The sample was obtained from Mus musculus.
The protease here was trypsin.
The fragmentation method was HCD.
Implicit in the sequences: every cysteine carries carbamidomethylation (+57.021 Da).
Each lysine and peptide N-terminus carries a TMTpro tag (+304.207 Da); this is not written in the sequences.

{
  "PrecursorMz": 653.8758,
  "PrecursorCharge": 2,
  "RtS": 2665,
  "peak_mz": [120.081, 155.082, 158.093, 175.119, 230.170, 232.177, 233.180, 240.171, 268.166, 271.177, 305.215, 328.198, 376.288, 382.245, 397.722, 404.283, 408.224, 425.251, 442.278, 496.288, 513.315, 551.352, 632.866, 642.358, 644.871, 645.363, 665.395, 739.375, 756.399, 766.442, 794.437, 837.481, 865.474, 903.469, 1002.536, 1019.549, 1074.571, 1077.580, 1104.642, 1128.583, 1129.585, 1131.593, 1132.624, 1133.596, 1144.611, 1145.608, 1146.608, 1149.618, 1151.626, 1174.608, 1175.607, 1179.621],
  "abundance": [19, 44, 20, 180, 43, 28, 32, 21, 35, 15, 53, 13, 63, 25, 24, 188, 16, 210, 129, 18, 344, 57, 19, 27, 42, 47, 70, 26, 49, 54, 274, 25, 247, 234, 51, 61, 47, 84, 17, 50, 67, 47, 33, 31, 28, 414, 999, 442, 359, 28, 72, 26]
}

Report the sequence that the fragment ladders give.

A precursor at m/z 653.8758 with charge 2+ means a neutral mass of 1305.737 Da.

y series, C-terminal end first, starting from the mass of water plus a proton (19.018):
y1 175.119: +156.101 = R
y? 442.278: +267.159 = a gap, left open
y? 513.315: +71.037 = A
y? 642.358: +129.043 = E
y? 756.399: +114.041 = N
y? 903.469: +147.070 = F
Intact peptide (MH+) less the final y ion: 403.28 = V with the terminal +304.21

b series | from N-terminus | start H+ (1.007):
b1 404.283: +403.276 = V with the terminal +304.21
b2 551.352: +147.069 = F
b3 665.395: +114.043 = N
b4 794.437: +129.042 = E
b5 865.474: +71.037 = A
b7 1019.549: +154.075 = possibly G + P (order not shown)
b8 1132.624: +113.075 = L/I
Subtracting water and the last b ion from MH+: 156.11 = R

Sequence with mass gaps: VFNEA(154.075 Da)LR. Read L as L or I.

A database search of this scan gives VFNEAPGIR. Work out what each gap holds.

PG accounts for the 154.075 gap (calc. 154.074).
The whole peptide comes to 1305.737 Da, against 1305.737 measured.

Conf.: very strong
Peak assignments:
120.081	imm(F)
155.082	internal PG
158.093	y1-NH3
175.119	y1
268.166	internal PGI
271.177	y2-NH3
305.215	intact tag
328.198	y3-NH3
376.288	a1
404.283	b1
425.251	y4-NH3
442.278	y4
496.288	y5-NH3
513.315	y5
551.352	b2
642.358	y6
644.871	p-H2O^2
645.363	p-NH3^2
665.395	b3
739.375	y7-NH3
756.399	y7
766.442	a4
794.437	b4
837.481	a5
865.474	b5
903.469	y8
1019.549	b7
1104.642	a8
1132.624	b8